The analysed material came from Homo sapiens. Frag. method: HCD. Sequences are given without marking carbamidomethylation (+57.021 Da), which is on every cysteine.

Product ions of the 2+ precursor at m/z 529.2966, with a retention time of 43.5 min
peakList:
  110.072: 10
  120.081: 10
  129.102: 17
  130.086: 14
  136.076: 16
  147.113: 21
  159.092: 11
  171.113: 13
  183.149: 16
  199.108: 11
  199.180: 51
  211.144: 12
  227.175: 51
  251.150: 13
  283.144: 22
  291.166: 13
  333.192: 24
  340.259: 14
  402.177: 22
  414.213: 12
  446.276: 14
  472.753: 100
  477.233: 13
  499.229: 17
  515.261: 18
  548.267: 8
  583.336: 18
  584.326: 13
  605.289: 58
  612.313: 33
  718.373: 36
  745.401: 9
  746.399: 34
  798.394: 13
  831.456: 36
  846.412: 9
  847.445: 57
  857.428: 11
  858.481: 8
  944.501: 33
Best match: LPTYHLWK
Posterior probability: 99%
Modified residues: none
Chemical formula: C53H76N12O11
Monoisotopic mass: 1056.5757 Da
Mass error: +2.8 ppm
Bonds covered: 7 of 7
Protein's organism: Homo sapiens
Precursor neutral mass: 1056.579 Da
Peaks accounted for:
| m/z | ion |
|---|---|
| 110.072 | imm(H) |
| 129.102 | y1-H2O |
| 130.086 | y1-NH3 |
| 136.076 | imm(Y) |
| 147.113 | y1 |
| 159.092 | imm(W) |
| 171.113 | PT-CO internal |
| 183.149 | a2 |
| 199.108 | PT internal |
| 211.144 | b2 |
| 251.150 | HL internal |
| 333.192 | y2 |
| 402.177 | TYH internal |
| 414.213 | YHL internal |
| 446.276 | y3 |
| 472.753 | y7 2+ |
| 499.229 | PTYH internal |
| 515.261 | TYHL internal |
| 583.336 | y4 |
| 612.313 | b5 |
| 746.399 | y5 |
| 798.394 | PTYHLW internal |
| 847.445 | y6 |
| 944.501 | y7 |